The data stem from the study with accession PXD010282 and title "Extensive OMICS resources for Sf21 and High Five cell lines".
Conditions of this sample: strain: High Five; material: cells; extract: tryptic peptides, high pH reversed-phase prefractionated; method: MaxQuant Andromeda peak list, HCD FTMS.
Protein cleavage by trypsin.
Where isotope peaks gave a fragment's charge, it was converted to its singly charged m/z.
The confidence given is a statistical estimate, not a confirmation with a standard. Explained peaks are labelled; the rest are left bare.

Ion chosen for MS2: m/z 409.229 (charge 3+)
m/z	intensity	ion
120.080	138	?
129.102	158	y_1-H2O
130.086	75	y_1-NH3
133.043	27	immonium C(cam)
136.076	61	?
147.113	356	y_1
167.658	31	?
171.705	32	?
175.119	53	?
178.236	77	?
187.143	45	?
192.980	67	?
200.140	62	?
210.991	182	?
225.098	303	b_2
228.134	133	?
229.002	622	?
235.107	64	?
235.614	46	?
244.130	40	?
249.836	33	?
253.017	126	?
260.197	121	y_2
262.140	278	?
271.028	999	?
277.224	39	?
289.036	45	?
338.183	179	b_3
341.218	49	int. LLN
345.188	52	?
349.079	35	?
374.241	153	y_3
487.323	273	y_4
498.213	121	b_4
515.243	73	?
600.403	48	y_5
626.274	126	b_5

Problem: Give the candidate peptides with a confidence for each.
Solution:
* SHLC(+57.02)QLLNLK (99%)

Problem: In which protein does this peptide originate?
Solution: WD repeat-containing protein 43 (LOC118276988, A0A9R0DY07, Spodoptera frugiperda), residues 546 to 555 (not unique: other genes encoding it, 2).